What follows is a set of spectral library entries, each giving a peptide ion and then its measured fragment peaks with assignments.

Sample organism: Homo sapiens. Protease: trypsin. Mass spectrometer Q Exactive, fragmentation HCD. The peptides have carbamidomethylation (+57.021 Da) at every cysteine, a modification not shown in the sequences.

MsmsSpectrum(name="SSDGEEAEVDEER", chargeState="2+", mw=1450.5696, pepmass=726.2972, peaks={120.081: 6, 129.066: 12, 129.103: 63, 130.087: 6, 134.247: 6, 136.076: 15, 147.077: (11, "a2"), 147.113: 16, 157.061: (10, "b2-H2O"), 158.092: (8, "y1-NH3"), 164.446: 6, 173.057: (7, "internal DG"), 175.072: (11, "b2"), 175.120: (42, "y1"), 187.072: (15, "internal GE"), 244.167: 41, 259.094: (9, "internal EE"), 260.089: (11, "internal SDG"), 272.088: (15, "b3-H2O"), 302.101: (10, "internal DGE"), 304.162: (34, "y2"), 316.114: (10, "internal GEE"), 433.205: (44, "y3"), 468.791: 14, 548.232: (37, "y4"), 647.302: (59, "y5"), 717.890: 73, 776.349: (48, "y6"), 847.381: (100, "y7"), 976.434: 87, 1081.535: 16, 1162.488: (46, "y10"), 1209.625: 15, 1278.520: 19})
Certainty: 0.99

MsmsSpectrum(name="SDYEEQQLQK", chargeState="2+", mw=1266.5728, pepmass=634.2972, peaks={120.081: 7, 129.103: (44, "y1-H2O"), 130.087: (16, "y1-NH3"), 136.076: (100, "imm Y"), 143.118: 7, 147.113: (24, "y1"), 157.061: 15, 175.072: (11, "a2"), 175.119: 10, 183.150: 6, 197.129: 5, 199.182: 9, 203.067: (17, "b2"), 235.120: 12, 235.146: 6, 240.099: 7, 240.135: 5, 242.151: (8, "internal QL"), 251.104: 13, 257.127: (5, "internal QQ"), 257.162: (7, "y2-H2O"), 258.146: (18, "y2-NH3"), 265.119: (12, "internal YE-CO"), 275.172: (13, "y2"), 293.114: (14, "internal YE"), 366.131: (8, "b3"), 368.158: 7, 388.257: (12, "y3"), 489.246: 7, 499.291: (3, "y4-NH3"), 515.215: (5, "internal EEQQ"), 516.314: (8, "y4"), 644.377: (12, "y5"), 755.411: (6, "y6-H2O"), 773.422: (20, "y6"), 884.456: (5, "y7-H2O"), 902.460: (24, "y7"), 911.452: 6, 1041.471: 3, 1065.520: (10, "y8")})
Certainty: 0.99

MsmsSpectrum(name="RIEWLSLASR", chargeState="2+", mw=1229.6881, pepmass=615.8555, peaks={120.081: 5, 128.107: 5, 129.103: 13, 136.076: 12, 147.113: 9, 155.082: 9, 157.109: (5, "y1-H2O"), 158.093: (6, "y1-NH3"), 171.150: 6, 173.129: 100, 175.120: (23, "y1"), 183.150: 5, 201.124: 23, 207.113: 14, 211.145: 5, 225.172: 7, 245.126: (9, "y2-NH3"), 270.146: 8, 288.156: 7, 333.180: 9, 399.233: (8, "b3"), 416.205: 5, 434.227: 15, 435.222: 9, 585.321: (6, "b4"), 597.291: 16, 606.851: (10, "p-H2O^2+"), 607.342: (40, "p-NH3^2+"), 668.332: 5, 684.383: 5, 755.420: 5, 831.389: 25, 832.463: (7, "y7"), 856.470: 6, 944.483: (5, "y8-NH3"), 950.466: 9, 961.513: (9, "y8"), 1031.510: 40, 1056.580: (7, "b9"), 1074.605: (9, "y9")})
Certainty: 0.99